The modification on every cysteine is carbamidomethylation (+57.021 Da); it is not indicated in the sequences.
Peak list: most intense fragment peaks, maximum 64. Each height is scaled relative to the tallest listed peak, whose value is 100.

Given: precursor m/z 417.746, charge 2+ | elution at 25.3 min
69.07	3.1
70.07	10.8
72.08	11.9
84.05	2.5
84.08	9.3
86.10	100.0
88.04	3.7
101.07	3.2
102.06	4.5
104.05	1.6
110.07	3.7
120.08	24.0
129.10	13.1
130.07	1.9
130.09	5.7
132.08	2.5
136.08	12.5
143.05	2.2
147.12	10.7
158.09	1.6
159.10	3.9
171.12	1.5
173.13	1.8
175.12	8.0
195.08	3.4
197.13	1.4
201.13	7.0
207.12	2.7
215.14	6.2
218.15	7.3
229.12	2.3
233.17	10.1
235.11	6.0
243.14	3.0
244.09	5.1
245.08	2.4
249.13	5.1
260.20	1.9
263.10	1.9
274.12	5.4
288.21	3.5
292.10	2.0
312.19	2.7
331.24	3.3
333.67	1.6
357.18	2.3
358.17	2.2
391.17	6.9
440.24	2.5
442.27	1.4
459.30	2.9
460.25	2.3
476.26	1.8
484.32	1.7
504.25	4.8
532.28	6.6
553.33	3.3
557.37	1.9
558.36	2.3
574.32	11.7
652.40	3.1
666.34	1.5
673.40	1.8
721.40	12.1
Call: IFDQLAK, probability 99%
Theoretical neutral mass: 833.4647 Da
Intensity explained: 64%
Bonds covered: 6 of 6
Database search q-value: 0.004
Protein: DNA replication licensing factor MCM3 (MCM3, P25205)
Position in protein: 295-301
Organism: Homo sapiens
Residues whose order the peaks leave open: none
Peak labels: 147.12 y1, 218.15 y2, 331.24 y3, 459.30 y4, 574.32 y5, 721.40 y6, 504.25 b4, 129.10 y1-H2O, 130.09 y1-NH3, 201.13 y2-NH3, 442.27 y4-NH3, 233.17 a2, 235.11 internal FD-CO, 244.09 internal DQ, 263.10 internal FD, 357.18 internal DQL, 391.17 internal FDQ, 84.05 Q-NH3 immonium, 84.08 K-NH3 immonium, 86.10 L/I immonium, 88.04 D immonium, 101.07 Q immonium, 120.08 F immonium

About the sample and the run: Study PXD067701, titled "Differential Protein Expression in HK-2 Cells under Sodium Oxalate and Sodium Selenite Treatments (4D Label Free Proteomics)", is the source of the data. Species: Homo sapiens. Experimental condition: strain: HK-2; material: cells; treatment: sodium oxalate. The proteins were cleaved with trypsin. Acquisition: HCD on Q Exactive.